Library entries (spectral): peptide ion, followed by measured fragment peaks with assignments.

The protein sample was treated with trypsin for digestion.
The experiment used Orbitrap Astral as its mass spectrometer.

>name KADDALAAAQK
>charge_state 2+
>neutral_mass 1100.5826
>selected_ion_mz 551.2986
x=129.102 y=999 y1-H2O
x=130.086 y=145 y1-NH3
x=147.113 y=404 y1
x=155.118 y=67
x=182.129 y=37 b2-H2O
x=183.113 y=82 b2-NH3
x=200.103 y=55 int. AQ
x=200.139 y=140 b2
x=221.084 y=103
x=240.134 y=85
x=257.160 y=104 y2-H2O
x=258.145 y=185 y2-NH3
x=271.140 y=34 int. AAQ
x=275.171 y=182 y2
x=295.103 y=24
x=297.155 y=30 b3-H2O
x=298.140 y=37 b3-NH3
x=315.166 y=136 b3
x=342.178 y=24 int. AAAQ
x=343.179 y=58 b7 2+
x=346.208 y=225 y3
x=369.122 y=39
x=378.697 y=80 b8 2+
x=412.183 y=44 b4-H2O
x=413.167 y=31 b4-NH3
x=414.216 y=66 b9 2+
x=415.182 y=24 int. DDAL
x=417.246 y=192 y4
x=430.194 y=179 b4
x=471.256 y=24 y5-NH3
x=483.219 y=37 b5-H2O
x=484.203 y=35 b5-NH3
x=486.219 y=57
x=488.282 y=218 y5
x=501.230 y=86 b5
x=522.779 y=26
x=529.300 y=31
x=530.280 y=26
x=533.779 y=27
x=534.272 y=56
x=542.292 y=83 parent-H2O 2+
x=542.785 y=711 parent-NH3 2+
x=557.256 y=55
x=572.268 y=25
x=601.367 y=154 y6
x=614.314 y=113 b6
x=628.294 y=75
x=672.404 y=227 y7
x=685.352 y=216 b7
x=699.331 y=43
x=738.377 y=29 b8-H2O
x=739.368 y=39 b8-NH3
x=756.388 y=275 b8
x=782.408 y=25
x=787.430 y=229 y8
x=799.429 y=25 a9
x=827.425 y=302 b9
x=844.454 y=37
x=885.432 y=35 y9-NH3
x=902.457 y=567 y9
x=927.488 y=31 a10
x=955.483 y=183 b10
x=956.468 y=79 y10-NH3
x=973.494 y=704 y10
Probability: 99%

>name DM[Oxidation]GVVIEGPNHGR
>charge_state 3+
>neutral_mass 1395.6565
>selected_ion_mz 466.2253
x=110.071 y=274 H immonium
x=120.081 y=447
x=129.102 y=696
x=175.119 y=300 y1
x=182.044 y=999
x=185.164 y=508
x=200.139 y=442
x=234.123 y=415
x=256.165 y=665 int. GVV
x=262.118 y=268
x=263.068 y=361 b2
x=319.161 y=644 y6 2+
x=332.973 y=304
x=374.677 y=527 y7-H2O 2+
x=384.185 y=285
x=403.954 y=281
x=416.261 y=269
x=428.024 y=367
x=429.979 y=267
x=440.224 y=319 y8 2+
x=440.726 y=431
x=446.036 y=593
x=449.215 y=276
x=489.758 y=569 y9 2+
x=539.293 y=394 y10 2+
x=544.319 y=514
x=567.803 y=344 y11 2+
x=580.294 y=369 y5
x=637.315 y=878 y6
x=672.377 y=599
x=706.325 y=290
x=766.357 y=789 y7
x=829.430 y=500
x=879.444 y=403 y8
Probability: 99%

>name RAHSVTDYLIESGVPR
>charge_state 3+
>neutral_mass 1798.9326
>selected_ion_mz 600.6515
x=129.102 y=142
x=130.086 y=124
x=136.075 y=186 Y immonium
x=147.112 y=145
x=159.091 y=330
x=183.112 y=116
x=201.123 y=999
x=211.107 y=151
x=229.118 y=965
x=259.092 y=119
x=270.123 y=155
x=271.107 y=132
x=272.171 y=163 y2
x=282.180 y=128
x=288.133 y=131
x=310.175 y=142
x=384.192 y=352 b7 2+
x=384.693 y=395
x=428.261 y=130 y4
x=446.297 y=142
x=451.726 y=194
x=452.228 y=312
x=465.723 y=239 b8 2+
x=466.227 y=380
x=515.292 y=361 y5
x=545.366 y=184
x=579.310 y=153
x=602.341 y=163
x=616.402 y=343
x=644.336 y=438 y6
x=690.343 y=174
x=745.444 y=571
x=757.420 y=252 y7
x=767.379 y=149 b7
x=768.381 y=244
x=803.424 y=262
x=856.479 y=148
x=874.488 y=344
x=916.508 y=279
x=930.438 y=163 b8
x=931.443 y=214
x=973.554 y=292
x=1017.553 y=340
x=1043.525 y=156 b9
x=1044.529 y=216
Probability: 99%

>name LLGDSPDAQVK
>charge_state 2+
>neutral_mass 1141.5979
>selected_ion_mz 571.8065
x=120.080 y=116
x=129.102 y=95 y1-H2O
x=199.180 y=999 a2
x=210.025 y=77
x=227.175 y=258 b2
x=286.140 y=78 int. LGD
x=445.276 y=117 y4
x=657.356 y=281 y6
x=744.388 y=196 y7
x=859.415 y=77 y8
x=916.436 y=678 y9
x=1029.521 y=78 y10
Probability: 99%